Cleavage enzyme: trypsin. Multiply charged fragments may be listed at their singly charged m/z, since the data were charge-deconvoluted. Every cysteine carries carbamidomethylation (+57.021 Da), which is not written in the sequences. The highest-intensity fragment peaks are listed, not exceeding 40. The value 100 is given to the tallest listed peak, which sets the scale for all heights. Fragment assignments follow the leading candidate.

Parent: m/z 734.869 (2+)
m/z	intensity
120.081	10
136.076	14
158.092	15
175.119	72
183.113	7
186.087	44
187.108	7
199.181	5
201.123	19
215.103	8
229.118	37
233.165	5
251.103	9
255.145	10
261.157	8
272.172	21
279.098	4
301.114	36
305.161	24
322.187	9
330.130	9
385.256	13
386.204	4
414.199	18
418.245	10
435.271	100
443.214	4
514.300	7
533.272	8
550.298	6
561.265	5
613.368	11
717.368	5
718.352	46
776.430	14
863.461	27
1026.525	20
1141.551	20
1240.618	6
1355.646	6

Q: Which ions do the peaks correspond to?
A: y1 = 175.119 | b2 = 229.118 | y7 = 863.461 | y2 = 272.172 | y8 = 1026.525 | y9 = 1141.551 | a2 = 201.123 | y1-NH3 = 158.092 | immonium Y = 136.076 | y6 = 776.430 | y3 = 385.256 | y5 = 613.368 | y2-NH3 = 255.145 | internal-YS = 251.103 | internal-DVD = 330.130 | internal-DV = 215.103 | y4 = 514.300 | internal-DV-CO = 187.108 | y10 = 1240.618 | y11 = 1355.646 | internal-DY = 279.098 | b4 = 443.214

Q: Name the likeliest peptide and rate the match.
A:
1. IDVDYSYVEIPR (prob. 99%)

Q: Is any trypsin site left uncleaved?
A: No missed sites.

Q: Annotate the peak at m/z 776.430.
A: m/z 776.430: y6, the last 6 residues (YVEIPR), charge 1+.

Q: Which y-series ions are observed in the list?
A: y1, y2, y3, y4, y5, y6, y7, y8, y9, y10 and y11.

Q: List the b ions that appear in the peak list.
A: b2 and b4.